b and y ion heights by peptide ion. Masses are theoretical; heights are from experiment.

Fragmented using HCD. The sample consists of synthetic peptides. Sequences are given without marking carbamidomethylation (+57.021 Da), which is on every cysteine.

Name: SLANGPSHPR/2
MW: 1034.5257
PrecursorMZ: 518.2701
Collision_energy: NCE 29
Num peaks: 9
175.119 65 y(1)
201.123 100 b(2)
272.172 25 y(2)
418.212 23 y(8)++
593.315 29 y(5)
650.337 31 y(6)
764.369 52 b(8)
764.380 52 y(7)
835.417 69 y(8)

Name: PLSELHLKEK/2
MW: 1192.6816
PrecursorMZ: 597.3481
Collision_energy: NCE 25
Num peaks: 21
147.113 18 y(1)
211.144 40 b(2)
276.155 15 y(2)
298.176 11 b(3)
404.250 14 y(3)
427.219 13 b(4)
459.774 2 b(8)++
492.280 39 y(8)++
517.334 16 y(4)
524.295 18 b(9)++
540.303 11 b(5)
548.822 29 y(9)++
654.393 28 y(5)
677.362 16 b(6)
767.477 16 y(6)
790.446 17 b(7)
896.520 12 y(7)
918.541 15 b(8)
983.552 100 y(8)
1047.583 12 b(9)
1096.636 14 y(9)

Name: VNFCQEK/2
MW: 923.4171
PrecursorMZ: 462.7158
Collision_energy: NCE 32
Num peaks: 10
147.113 12 y(1)
214.119 44 b(2)
276.155 13 y(2)
356.160 6 y(5)++
361.187 7 b(3)
404.214 18 y(3)
413.182 3 y(6)++
564.245 58 y(4)
711.313 100 y(5)
825.356 95 y(6)

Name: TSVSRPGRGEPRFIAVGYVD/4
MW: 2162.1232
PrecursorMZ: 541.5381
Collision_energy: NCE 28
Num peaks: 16
134.045 15 y(1)
189.087 1 b(2)
233.113 5 y(2)
514.268 2 b(10)++
520.282 1 y(9)++
531.289 1 b(5)
537.962 2 b(15)+++
570.985 2 b(16)+++
589.992 32 b(17)+++
625.999 1 y(17)+++
644.346 100 b(18)+++
659.022 7 y(18)+++
677.369 31 b(19)+++
688.032 6 y(19)+++
884.484 3 b(17)++
966.016 4 b(18)++

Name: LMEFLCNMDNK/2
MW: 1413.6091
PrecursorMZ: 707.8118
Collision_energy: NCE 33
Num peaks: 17
147.113 12 y(1)
245.132 91 b(2)
261.156 61 y(2)
374.174 51 b(3)
376.183 32 y(3)
391.152 3 y(6)++
447.694 3 y(7)++
507.223 24 y(4)
521.243 16 b(4)
621.266 42 y(5)
634.327 2 b(5)
781.297 100 y(6)
894.381 71 y(7)
1041.449 71 y(8)
1154.468 14 b(9)
1170.492 78 y(9)
1301.532 14 y(10)

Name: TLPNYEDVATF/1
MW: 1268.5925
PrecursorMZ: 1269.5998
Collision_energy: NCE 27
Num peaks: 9
215.139 5 b(2)
267.134 5 y(2)
589.298 17 b(5)
833.368 17 b(7)
844.372 5 y(7)
932.436 35 b(8)
1003.473 18 b(9)
1055.468 100 y(9)
1104.521 9 b(10)

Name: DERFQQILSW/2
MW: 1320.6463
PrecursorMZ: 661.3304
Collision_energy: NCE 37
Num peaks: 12
205.097 100 y(1)
292.129 72 y(2)
338.656 11 b(5)++
401.178 8 b(3)
402.685 8 b(6)++
459.227 6 b(7)++
548.246 5 b(4)
676.305 34 b(5)
804.363 81 b(6)
917.448 57 b(7)
1030.532 30 b(8)
1117.564 12 b(9)

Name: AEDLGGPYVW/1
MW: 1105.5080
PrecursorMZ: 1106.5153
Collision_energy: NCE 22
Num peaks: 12
304.166 2 y(2)
316.114 1 b(3)
486.219 1 b(5)
543.241 5 b(6)
564.282 31 y(4)
621.303 14 y(5)
640.294 2 b(7)
678.325 11 y(6)
791.409 4 y(7)
803.357 30 b(8)
902.425 100 b(9)
906.436 4 y(8)

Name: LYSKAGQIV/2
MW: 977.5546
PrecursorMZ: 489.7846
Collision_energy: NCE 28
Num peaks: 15
118.086 22 y(1)
231.170 13 y(2)
277.155 24 b(2)
364.187 2 b(3)
374.703 3 b(7)++
416.250 1 y(4)
487.287 2 y(5)
492.282 2 b(4)
563.319 3 b(5)
615.382 7 y(6)
620.340 2 b(6)
702.414 100 y(7)
748.399 54 b(7)
861.483 11 b(8)
865.478 31 y(8)

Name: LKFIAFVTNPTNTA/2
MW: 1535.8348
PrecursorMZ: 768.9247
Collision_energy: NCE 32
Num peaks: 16
191.103 39 y(2)
242.186 37 b(2)
305.146 15 y(3)
389.255 37 b(3)
502.339 16 b(4)
503.246 100 y(5)
573.376 21 b(5)
616.856 4 b(11)++
617.289 13 y(6)
720.444 30 b(6)
819.513 37 b(7)
920.560 16 b(8)
1034.603 40 b(9)
1131.656 4 b(10)
1232.704 8 b(11)
1346.747 5 b(12)

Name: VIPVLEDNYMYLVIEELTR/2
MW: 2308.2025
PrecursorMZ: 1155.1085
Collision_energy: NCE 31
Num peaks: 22
175.119 26 y(1)
213.160 43 b(2)
276.167 17 y(2)
310.213 99 b(3)
389.251 20 y(3)
409.281 26 b(4)
518.293 33 y(4)
522.365 6 b(5)
647.336 46 y(5)
760.420 80 y(6)
859.488 72 y(7)
972.572 64 y(8)
1043.541 5 b(9)
1049.032 22 y(17)++
1135.636 93 y(9)
1266.676 100 y(10)
1337.645 6 b(11)
1429.740 43 y(11)
1543.782 42 y(12)
1658.809 43 y(13)
1787.852 53 y(14)
1900.936 31 y(15)

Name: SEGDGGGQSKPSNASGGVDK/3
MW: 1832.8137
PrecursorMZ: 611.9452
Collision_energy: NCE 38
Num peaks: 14
147.113 15 y(1)
217.082 58 b(2)
262.140 32 y(2)
274.103 11 b(3)
418.230 7 y(4)
475.251 17 y(5)
562.283 16 y(6)
633.320 12 y(7)
723.353 31 y(16)++
747.363 8 y(8)
809.377 37 y(18)++
834.395 12 y(9)
931.448 100 y(10)
1146.575 7 y(12)

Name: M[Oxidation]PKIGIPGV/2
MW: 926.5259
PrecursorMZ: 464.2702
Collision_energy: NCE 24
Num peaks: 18
118.086 3 y(1)
175.108 1 y(2)
245.095 1 b(2)
272.160 100 y(3)
328.694 1 b(6)++
373.190 1 b(3)
377.220 6 b(7)++
385.245 1 y(4)
390.753 1 y(8)++
405.731 5 b(8)++
442.266 1 y(5)
486.274 2 b(4)
543.296 1 b(5)
555.350 1 y(6)
656.380 78 b(6)
683.445 1 y(7)
780.498 2 y(8)
810.454 7 b(8)

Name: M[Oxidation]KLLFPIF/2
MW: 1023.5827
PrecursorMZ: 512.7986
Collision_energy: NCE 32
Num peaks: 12
166.086 49 y(1)
276.138 7 b(2)
279.170 8 y(2)
325.191 4 b(5)++
373.717 14 b(6)++
376.223 14 y(3)
389.222 9 b(3)
502.306 11 b(4)
523.292 4 y(4)
649.374 100 b(5)
746.427 7 b(6)
859.511 10 b(7)